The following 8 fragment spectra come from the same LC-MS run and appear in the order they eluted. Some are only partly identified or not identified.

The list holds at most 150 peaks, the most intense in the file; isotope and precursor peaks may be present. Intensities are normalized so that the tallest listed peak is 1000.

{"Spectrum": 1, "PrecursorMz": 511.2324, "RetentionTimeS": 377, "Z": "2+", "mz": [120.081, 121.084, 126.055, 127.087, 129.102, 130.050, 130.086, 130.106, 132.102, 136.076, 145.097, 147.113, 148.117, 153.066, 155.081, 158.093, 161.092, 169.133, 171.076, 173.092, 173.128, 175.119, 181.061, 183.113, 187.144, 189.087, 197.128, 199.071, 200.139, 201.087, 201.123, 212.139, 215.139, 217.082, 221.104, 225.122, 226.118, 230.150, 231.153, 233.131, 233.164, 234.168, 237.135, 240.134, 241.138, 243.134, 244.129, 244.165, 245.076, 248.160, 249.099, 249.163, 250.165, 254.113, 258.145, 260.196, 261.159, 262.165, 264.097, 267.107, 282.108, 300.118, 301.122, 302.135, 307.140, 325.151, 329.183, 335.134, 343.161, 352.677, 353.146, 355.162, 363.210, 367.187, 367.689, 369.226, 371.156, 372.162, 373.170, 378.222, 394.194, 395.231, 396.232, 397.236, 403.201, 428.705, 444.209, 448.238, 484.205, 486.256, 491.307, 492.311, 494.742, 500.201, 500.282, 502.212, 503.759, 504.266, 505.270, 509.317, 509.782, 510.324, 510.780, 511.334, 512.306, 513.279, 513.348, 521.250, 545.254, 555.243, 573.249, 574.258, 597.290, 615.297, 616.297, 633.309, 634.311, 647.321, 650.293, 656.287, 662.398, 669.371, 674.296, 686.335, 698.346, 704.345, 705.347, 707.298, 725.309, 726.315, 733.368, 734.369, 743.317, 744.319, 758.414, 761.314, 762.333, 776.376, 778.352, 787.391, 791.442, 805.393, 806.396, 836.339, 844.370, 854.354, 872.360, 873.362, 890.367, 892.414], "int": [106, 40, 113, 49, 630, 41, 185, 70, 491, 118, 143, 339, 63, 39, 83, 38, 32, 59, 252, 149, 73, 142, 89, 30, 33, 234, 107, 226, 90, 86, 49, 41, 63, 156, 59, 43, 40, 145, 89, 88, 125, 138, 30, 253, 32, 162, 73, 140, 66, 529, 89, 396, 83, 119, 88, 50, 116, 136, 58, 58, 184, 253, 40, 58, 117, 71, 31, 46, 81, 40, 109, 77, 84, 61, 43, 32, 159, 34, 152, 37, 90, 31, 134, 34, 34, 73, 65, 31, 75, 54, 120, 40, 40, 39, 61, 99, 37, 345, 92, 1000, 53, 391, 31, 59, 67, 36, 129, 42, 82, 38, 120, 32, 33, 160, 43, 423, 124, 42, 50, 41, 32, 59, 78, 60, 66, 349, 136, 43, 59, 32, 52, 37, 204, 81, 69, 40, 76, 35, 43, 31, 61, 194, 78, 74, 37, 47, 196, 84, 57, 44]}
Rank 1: (carb)-TVIEDC(cam)NK, probability 40%
What each peak is:
* 147.113 = y1 +K
* 261.159 = y2 +N
* 778.352 = y6
* 244.129 = b2 +(carb)-TV
* 486.256 = b4 +IE
* 761.314 = b6 +DC(cam)
* 129.102 = y1-H2O
* 130.086 = y1-NH3
* 226.118 = b2-H2O
* 130.106 = y1-H2O 13C
* 148.117 = y1 13C

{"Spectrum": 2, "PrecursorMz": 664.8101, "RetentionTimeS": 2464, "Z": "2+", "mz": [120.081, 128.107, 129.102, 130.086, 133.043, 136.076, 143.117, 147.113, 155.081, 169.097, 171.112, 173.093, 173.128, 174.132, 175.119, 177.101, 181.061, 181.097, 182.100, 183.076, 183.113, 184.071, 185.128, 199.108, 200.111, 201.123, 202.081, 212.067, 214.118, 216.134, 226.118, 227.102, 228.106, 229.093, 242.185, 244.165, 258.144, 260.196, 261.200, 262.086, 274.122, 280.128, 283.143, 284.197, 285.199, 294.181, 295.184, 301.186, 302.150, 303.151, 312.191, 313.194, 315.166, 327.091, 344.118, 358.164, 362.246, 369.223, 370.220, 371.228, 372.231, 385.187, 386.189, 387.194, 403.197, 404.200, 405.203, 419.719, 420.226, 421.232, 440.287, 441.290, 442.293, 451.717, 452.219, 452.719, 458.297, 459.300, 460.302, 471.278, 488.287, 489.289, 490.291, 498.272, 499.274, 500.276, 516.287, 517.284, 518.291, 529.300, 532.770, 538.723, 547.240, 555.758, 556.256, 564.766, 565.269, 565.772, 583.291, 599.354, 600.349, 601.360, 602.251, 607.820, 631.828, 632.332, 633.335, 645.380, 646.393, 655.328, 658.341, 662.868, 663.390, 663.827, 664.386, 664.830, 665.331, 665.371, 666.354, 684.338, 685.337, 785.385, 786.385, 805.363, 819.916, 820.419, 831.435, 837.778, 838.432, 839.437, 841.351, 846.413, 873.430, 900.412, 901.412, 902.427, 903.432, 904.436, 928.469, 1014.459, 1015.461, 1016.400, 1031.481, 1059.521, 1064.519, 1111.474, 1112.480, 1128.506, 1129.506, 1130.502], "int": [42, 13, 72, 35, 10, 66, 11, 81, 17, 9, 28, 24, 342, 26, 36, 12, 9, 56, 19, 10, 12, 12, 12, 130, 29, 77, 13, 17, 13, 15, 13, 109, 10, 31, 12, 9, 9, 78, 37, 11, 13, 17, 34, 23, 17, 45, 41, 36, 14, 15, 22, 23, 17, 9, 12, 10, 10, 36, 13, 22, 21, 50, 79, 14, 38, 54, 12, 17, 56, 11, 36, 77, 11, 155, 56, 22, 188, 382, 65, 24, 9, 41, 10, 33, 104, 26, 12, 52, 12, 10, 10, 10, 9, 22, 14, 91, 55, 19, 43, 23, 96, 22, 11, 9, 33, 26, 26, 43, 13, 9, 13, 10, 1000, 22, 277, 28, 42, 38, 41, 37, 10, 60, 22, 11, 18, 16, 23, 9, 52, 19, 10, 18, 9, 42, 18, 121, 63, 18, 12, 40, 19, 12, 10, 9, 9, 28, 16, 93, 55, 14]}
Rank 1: no peptide assigned

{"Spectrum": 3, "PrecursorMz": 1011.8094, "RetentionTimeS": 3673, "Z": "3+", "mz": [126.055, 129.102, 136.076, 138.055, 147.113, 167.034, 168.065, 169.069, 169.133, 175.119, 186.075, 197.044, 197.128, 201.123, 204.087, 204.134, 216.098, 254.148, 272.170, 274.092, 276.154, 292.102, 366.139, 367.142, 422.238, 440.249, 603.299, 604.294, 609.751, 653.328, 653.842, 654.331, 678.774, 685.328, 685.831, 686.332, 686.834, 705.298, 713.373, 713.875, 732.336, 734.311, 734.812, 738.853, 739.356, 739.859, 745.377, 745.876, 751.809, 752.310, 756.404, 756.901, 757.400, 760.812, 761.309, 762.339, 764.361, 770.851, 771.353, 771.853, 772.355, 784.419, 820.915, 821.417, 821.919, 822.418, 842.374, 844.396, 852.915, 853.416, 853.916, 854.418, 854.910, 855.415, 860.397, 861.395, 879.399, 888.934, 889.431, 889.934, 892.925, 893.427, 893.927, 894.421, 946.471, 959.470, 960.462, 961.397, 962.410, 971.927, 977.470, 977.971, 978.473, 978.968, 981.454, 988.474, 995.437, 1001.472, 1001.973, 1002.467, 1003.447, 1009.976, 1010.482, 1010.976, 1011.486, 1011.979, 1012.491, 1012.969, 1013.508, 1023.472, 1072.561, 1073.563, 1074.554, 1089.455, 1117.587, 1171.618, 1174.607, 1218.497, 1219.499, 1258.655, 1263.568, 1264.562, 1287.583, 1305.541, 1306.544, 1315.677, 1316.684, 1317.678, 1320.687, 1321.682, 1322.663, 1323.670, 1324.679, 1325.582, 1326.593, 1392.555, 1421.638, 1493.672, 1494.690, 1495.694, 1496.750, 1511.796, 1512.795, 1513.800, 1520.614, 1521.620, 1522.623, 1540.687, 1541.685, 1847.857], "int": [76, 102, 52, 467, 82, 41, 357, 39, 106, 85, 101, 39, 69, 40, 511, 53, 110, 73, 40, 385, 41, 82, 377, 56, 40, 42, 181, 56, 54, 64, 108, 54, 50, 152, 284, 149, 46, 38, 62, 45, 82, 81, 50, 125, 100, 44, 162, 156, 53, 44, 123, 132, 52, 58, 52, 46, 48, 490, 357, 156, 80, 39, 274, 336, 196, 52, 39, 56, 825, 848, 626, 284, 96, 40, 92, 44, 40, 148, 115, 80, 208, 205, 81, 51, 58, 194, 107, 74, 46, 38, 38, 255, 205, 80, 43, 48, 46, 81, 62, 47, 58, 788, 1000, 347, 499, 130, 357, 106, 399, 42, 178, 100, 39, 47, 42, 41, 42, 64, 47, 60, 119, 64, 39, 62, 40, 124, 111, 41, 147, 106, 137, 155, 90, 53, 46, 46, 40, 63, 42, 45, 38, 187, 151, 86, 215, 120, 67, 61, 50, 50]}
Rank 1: SQSSERGNDQESSQPVGSVIVQEPTEEK as its M+2 isotope, probability 99%
What each peak is:
* 147.113 = y1 +K
* 276.154 = y2 +E
* 603.299 = y5 +PTE
* 860.397 = y7 +QE
* 959.470 = y8 +V
* 1072.561 = y9 +I
* 1171.618 = y10 +V
* 1258.655 = y11 +S
* 1315.677 = y12 +G
* 1511.796 = y14 +PV
* 756.404 = y14²⁺
* 216.098 = b2 +SQ
* 732.336 = b7
* 961.397 = b9 +ND
* 1089.455 = b10 +Q
* 1218.497 = b11 +E
* 609.751 = b11²⁺
* 1305.541 = b12 +S
* 1392.555 = b13 +S
* 1520.614 = b14 +Q
* 760.812 = b14²⁺
* 1263.568 = b24²⁺
* 129.102 = y1-H2O
* 842.374 = y7-H2O
* 751.809 = b14-H2O²⁺
* 971.927 = b19-NH3²⁺
* 752.310 = b14-H2O²⁺ 13C
* 756.901 = y14²⁺ 13C
* 757.400 = y14²⁺ 13C2
* 761.309 = b14²⁺ 13C
* 861.395 = y7 13C
* 1073.563 = y9 13C
* 1219.499 = b11 13C
* 1306.544 = b12 13C
* 1316.684 = y12 13C
* 1317.678 = y12 13C2
* 1512.795 = y14 13C
* 1513.800 = y14 13C2
* 1521.620 = b14 13C
* 1522.623 = b14 13C2

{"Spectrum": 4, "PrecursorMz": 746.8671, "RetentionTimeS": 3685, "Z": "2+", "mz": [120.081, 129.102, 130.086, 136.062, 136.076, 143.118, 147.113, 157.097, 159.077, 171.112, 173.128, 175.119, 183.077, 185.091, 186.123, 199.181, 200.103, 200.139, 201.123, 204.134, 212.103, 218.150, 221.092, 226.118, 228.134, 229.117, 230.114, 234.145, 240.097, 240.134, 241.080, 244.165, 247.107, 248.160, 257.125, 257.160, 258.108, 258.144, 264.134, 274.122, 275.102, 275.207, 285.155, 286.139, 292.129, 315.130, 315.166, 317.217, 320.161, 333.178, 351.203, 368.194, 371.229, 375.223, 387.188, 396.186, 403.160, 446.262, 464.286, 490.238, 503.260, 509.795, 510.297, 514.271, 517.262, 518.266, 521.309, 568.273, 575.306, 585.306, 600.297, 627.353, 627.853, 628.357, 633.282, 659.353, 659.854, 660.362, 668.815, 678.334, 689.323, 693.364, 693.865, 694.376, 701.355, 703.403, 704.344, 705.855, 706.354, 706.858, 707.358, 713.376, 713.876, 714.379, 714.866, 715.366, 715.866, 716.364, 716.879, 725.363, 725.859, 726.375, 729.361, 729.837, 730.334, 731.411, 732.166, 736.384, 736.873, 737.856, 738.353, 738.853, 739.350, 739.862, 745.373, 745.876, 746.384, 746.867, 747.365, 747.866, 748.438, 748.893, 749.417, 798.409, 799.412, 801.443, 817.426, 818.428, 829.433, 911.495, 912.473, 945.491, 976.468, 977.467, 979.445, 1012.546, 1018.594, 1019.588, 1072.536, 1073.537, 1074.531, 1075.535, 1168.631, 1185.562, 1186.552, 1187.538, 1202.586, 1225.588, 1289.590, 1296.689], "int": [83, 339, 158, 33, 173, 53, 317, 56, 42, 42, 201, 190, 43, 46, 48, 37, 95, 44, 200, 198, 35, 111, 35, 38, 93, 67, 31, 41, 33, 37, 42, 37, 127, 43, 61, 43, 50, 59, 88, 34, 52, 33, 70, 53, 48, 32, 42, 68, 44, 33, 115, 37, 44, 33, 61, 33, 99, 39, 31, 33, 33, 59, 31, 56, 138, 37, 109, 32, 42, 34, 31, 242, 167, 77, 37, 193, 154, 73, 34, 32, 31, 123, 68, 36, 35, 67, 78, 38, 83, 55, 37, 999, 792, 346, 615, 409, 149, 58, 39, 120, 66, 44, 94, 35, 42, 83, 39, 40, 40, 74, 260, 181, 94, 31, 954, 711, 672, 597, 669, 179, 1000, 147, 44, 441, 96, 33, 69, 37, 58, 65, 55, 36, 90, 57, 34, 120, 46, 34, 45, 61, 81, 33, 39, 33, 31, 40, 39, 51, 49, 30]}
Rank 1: (carb)-LSNRPAFM(ox)PSEGK, probability 75%; else (carb)-ISNRPAFM(ox)PSEGK, probability 15%
These differ only by I and L, which have the same mass.
What each peak is for the leading candidate:
* 147.113 = y1 +K
* 204.134 = y2 +G
* 333.178 = y3 +E
* 517.262 = y5 +PS
* 979.445 = y9
* 668.815 = y12²⁺ +SNR
* 157.097 = b1 +(carb)-L
* 514.271 = b4 +SNR
* 829.433 = b7 +PAF
* 976.468 = b8 +M(ox)
* 1289.590 = b11 +PSE
* 130.086 = y1-NH3
* 186.123 = y2-H2O
* 315.166 = y3-H2O
* 600.297 = y6-CH4SO
* 747.365 = y7-CH4SO
* 226.118 = b2-H2O
* 912.473 = b8-CH4SO
* 1225.588 = b11-CH4SO
* 129.102 = a1
* 714.866 = parent-CH4SO²⁺
* 737.856 = parent-H2O²⁺
* 738.353 = parent-NH3²⁺
* 746.867 = parent²⁺
* 120.081 = immonium F
* 518.266 = y5 13C
* 715.366 = parent-CH4SO²⁺ 13C
* 715.866 = parent-CH4SO²⁺ 13C2
* 716.364 = parent-CH4SO²⁺ 13C3
* 738.853 = parent-NH3²⁺ 13C
* 739.350 = parent-NH3²⁺ 13C2
* 977.467 = b8 13C

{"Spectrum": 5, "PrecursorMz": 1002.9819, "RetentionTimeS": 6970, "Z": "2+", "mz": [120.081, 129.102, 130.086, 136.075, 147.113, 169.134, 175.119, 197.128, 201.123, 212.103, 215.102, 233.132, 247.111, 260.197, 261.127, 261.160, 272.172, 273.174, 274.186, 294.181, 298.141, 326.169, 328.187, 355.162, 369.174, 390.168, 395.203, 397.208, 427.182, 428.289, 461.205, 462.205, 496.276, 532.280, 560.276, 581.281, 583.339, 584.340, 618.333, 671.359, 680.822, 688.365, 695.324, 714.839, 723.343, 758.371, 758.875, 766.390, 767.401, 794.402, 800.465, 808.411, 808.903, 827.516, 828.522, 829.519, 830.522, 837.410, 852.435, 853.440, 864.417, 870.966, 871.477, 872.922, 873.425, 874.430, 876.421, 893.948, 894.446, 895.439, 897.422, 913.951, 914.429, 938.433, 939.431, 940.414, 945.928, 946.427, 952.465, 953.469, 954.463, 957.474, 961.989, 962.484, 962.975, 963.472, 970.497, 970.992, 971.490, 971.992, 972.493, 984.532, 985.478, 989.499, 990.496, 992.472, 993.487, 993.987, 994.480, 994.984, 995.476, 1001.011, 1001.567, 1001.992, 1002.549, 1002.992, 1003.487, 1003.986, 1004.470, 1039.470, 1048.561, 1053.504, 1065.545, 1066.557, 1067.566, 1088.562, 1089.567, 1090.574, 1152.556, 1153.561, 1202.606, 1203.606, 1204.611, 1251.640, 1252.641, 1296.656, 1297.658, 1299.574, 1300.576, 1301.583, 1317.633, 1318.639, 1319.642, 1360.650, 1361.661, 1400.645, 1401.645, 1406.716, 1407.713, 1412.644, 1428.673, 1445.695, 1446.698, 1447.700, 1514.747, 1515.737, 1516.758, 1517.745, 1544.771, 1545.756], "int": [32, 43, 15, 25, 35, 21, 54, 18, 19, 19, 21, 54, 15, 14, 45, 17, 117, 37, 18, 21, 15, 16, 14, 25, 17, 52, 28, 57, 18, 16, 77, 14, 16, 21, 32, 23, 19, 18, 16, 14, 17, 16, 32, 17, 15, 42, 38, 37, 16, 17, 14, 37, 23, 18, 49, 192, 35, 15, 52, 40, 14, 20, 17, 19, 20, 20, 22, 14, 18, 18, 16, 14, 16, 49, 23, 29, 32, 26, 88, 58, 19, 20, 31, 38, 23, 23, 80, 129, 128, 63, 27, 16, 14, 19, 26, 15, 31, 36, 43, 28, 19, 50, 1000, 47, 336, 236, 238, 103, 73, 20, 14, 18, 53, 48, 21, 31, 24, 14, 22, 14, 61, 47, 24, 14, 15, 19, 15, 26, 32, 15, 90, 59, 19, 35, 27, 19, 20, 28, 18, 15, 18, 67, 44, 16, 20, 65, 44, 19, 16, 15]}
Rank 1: M(ox)IEAVQN(deam)HIGSLNWGYR, probability 99%
What each peak is:
* 175.119 = y1 +R
* 395.203 = y3 +GY
* 581.281 = y4 +W
* 695.324 = y5 +N
* 808.411 = y6 +L
* 895.439 = y7 +S
* 952.465 = y8 +G
* 1065.545 = y9 +I
* 1202.606 = y10 +H
* 1317.633 = y11 +N(deam)
* 1445.695 = y12 +Q
* 723.343 = y12²⁺
* 1544.771 = y13 +V
* 872.922 = y15²⁺ +EA
* 261.127 = b2 +M(ox)I
* 390.168 = b3 +E
* 461.205 = b4 +A
* 560.276 = b5 +V
* 940.414 = b8 +QN(deam)H
* 1053.504 = b9 +I
* 1428.673 = y12-NH3
* 714.839 = y12-NH3²⁺
* 864.417 = y15-NH3²⁺
* 197.128 = b2-CH4SO
* 326.169 = b3-CH4SO
* 397.208 = b4-CH4SO
* 496.276 = b5-CH4SO
* 876.421 = b8-CH4SO
* 989.499 = b9-CH4SO
* 233.132 = a2
* 532.280 = a5
* 136.075 = immonium Y
* 462.205 = b4 13C
* 873.425 = y15²⁺ 13C
* 953.469 = y8 13C
* 1066.557 = y9 13C
* 1067.566 = y9 13C2
* 1203.606 = y10 13C
* 1204.611 = y10 13C2
* 1318.639 = y11 13C
* 1319.642 = y11 13C2
* 1446.698 = y12 13C
* 1447.700 = y12 13C2

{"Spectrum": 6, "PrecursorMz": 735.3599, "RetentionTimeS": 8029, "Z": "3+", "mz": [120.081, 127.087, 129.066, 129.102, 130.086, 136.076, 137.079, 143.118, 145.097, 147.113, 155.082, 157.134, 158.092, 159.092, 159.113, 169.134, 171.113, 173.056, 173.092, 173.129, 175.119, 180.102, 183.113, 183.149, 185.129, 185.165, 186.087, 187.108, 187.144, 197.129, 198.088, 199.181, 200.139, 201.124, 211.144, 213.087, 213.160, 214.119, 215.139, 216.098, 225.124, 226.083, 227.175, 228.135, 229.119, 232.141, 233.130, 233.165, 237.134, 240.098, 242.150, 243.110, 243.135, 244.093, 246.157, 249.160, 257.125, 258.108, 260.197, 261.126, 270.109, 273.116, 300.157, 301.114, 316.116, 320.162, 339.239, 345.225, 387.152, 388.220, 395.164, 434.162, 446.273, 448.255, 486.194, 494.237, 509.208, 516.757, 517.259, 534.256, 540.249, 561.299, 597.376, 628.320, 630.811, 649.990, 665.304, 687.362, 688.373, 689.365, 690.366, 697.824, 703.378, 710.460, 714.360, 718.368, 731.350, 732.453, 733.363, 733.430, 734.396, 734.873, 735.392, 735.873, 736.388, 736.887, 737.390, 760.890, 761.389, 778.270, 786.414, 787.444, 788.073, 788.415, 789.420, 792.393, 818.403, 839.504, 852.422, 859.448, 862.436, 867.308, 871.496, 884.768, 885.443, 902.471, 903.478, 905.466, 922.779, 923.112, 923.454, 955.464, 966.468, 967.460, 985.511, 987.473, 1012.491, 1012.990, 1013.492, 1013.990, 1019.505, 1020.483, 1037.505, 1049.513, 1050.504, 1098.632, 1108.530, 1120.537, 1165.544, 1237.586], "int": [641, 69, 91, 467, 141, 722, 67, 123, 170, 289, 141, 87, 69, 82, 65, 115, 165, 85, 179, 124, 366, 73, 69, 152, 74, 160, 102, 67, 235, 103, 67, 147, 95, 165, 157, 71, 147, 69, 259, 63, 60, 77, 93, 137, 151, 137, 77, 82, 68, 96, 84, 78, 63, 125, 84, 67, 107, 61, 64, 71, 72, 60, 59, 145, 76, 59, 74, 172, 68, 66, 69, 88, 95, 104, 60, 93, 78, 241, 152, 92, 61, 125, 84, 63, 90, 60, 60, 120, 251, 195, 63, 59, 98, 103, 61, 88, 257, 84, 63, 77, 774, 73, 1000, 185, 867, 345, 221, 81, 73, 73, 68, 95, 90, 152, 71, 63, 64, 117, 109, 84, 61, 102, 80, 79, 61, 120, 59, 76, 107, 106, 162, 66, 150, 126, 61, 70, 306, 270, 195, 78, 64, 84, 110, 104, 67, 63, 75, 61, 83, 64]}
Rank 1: no peptide assigned

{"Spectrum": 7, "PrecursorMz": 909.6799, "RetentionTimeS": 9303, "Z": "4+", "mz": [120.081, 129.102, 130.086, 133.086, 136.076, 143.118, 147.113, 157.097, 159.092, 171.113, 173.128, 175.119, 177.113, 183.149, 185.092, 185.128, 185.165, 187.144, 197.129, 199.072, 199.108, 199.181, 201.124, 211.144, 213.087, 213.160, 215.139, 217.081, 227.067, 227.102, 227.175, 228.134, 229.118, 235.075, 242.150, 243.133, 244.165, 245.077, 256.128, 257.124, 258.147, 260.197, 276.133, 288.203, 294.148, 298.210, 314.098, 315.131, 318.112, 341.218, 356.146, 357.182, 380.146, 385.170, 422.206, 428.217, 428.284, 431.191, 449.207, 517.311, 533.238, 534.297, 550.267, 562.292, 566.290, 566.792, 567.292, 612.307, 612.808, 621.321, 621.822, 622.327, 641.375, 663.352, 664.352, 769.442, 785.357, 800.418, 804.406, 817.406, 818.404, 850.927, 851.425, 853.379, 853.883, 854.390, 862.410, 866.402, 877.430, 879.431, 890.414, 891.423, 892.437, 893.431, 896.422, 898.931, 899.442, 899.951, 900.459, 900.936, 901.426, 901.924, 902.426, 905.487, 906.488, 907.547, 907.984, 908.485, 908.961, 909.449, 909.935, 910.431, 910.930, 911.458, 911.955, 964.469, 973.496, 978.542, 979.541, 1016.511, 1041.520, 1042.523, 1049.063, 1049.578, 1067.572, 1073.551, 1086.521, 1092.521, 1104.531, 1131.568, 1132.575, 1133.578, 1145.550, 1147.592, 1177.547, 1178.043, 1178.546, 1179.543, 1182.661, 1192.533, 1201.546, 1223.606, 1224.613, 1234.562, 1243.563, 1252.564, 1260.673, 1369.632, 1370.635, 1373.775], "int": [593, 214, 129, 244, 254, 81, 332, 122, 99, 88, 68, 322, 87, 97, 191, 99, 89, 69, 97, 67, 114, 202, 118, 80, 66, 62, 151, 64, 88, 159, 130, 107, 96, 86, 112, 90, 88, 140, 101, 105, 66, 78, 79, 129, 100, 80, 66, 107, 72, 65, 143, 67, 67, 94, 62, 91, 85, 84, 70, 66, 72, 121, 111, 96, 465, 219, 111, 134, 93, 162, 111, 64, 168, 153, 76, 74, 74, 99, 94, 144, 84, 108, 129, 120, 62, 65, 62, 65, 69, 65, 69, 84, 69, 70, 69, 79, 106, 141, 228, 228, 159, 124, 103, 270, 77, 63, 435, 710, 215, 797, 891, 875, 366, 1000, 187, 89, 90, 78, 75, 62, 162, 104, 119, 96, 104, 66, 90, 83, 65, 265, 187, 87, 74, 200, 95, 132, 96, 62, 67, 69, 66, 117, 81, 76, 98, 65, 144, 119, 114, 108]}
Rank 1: EDSPSESTGNGPPHLAHPNLDTFTPEELLQQM(ox)K as its M+3 isotope, probability 30%; else EDSPSESTGN(deam)GPPHLAHPNLDTFTPEELLQQM(ox)K as its M+2 isotope, probability 25%
Either deamidation, or the instrument picked a heavier isotope.
What each peak is for the leading candidate:
* 147.113 = y1 +K
* 294.148 = y2 +M(ox)
* 422.206 = y3 +Q
* 550.267 = y4 +Q
* 663.352 = y5 +L
* 905.487 = y7 +EL
* 1131.568 = y9 +PE
* 566.290 = y9²⁺
* 245.077 = b2 +ED
* 129.102 = y1-H2O
* 130.086 = y1-NH3
* 533.238 = y4-NH3
* 1016.511 = y8-H2O
* 1067.572 = y9-CH4SO
* 227.067 = b2-H2O
* 314.098 = b3-H2O
* 1192.533 = b23-NH3²⁺
* 217.081 = a2
* 120.081 = immonium F
* 566.792 = y9²⁺ 13C
* 567.292 = y9²⁺ 13C2
* 664.352 = y5 13C
* 906.488 = y7 13C
* 1132.575 = y9 13C
* 1133.578 = y9 13C2

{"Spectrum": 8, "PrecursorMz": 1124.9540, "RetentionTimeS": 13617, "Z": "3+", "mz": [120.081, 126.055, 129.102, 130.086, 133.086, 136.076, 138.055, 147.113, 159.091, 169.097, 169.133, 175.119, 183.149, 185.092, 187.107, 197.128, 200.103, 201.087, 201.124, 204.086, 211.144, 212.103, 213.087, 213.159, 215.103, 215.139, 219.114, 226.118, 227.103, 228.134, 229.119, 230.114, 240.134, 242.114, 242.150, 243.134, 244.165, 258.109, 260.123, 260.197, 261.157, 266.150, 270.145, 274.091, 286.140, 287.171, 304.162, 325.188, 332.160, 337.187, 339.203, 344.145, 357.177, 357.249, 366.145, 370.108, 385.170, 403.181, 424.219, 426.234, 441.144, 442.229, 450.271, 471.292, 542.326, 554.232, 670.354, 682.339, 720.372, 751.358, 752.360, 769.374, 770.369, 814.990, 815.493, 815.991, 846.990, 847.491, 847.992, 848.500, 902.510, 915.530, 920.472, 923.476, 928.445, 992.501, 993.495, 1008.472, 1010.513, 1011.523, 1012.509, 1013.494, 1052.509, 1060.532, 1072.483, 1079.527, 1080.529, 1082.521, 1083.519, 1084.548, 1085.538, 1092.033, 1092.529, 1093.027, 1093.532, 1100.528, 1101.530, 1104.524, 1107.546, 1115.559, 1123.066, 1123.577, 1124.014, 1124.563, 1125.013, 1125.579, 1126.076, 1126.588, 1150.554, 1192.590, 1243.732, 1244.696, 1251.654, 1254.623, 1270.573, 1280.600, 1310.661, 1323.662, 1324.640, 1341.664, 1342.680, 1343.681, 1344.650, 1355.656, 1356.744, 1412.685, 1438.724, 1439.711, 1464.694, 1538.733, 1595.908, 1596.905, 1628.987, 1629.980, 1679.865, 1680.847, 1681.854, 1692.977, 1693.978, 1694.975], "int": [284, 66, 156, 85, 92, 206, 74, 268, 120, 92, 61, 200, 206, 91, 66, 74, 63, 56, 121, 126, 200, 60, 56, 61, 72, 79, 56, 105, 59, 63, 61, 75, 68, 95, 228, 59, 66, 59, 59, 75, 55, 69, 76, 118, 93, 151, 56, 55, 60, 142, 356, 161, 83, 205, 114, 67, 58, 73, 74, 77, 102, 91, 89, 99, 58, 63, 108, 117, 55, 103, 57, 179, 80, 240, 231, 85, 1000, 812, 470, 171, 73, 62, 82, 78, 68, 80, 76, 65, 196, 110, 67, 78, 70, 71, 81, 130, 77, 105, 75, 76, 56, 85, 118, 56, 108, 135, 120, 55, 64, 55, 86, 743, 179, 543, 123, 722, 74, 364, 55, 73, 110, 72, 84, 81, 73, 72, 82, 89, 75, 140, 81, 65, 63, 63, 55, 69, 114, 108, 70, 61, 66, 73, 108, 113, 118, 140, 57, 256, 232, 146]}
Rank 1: LQPPSGTELSPFSPIQPPAAITQVM(ox)LLANPLK as its M+1 isotope, probability 95%
What each peak is:
* 147.113 = y1 +K
* 260.197 = y2 +L
* 357.249 = y3 +P
* 471.292 = y4 +N
* 542.326 = y5 +A
* 915.530 = y8 +M(ox)LL
* 1595.908 = y15
* 1692.977 = y16 +P
* 846.990 = y16²⁺
* 242.150 = b2 +LQ
* 339.203 = b3 +P
* 923.476 = b9
* 1010.513 = b10 +S
* 1254.623 = b12 +PF
* 1341.664 = b13 +S
* 1438.724 = b14 +P
* 1679.865 = b16 +IQ
* 129.102 = y1-H2O
* 130.086 = y1-NH3
* 814.990 = y16-CH4SO²⁺
* 902.510 = y17-NH3²⁺
* 992.501 = b10-H2O
* 1323.662 = b13-H2O
* 1324.640 = b13-NH3
* 240.134 = internal PAA
* 242.114 = internal PSG
* 266.150 = internal PPA
* 325.188 = internal NPL
* 332.160 = internal SPF
* 337.187 = internal PPAA
* 426.234 = internal SPIQ
* 450.271 = internal PPAAI
* 670.354 = internal PFSPIQ
* 120.081 = immonium F
* 815.493 = y16-CH4SO²⁺ 13C
* 815.991 = y16-CH4SO²⁺ 13C2
* 847.491 = y16²⁺ 13C
* 847.992 = y16²⁺ 13C2
* 848.500 = y16²⁺ 13C3
* 993.495 = b10-H2O 13C
* 1011.523 = b10 13C
* 1596.905 = y15 13C
* 1693.978 = y16 13C
* 1694.975 = y16 13C2

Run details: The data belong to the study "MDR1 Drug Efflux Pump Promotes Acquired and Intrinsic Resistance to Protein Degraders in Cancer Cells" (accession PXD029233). The analysed material came from Homo sapiens. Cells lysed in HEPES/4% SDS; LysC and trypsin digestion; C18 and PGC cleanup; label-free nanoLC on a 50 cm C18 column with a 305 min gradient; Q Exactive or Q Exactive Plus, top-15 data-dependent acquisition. The sample: strain: SUM159; material: cancer cells; resistance: MZ1-resistant; extract: total proteome. The protein sample was treated with trypsin for digestion. Peptide fragmentation: HCD.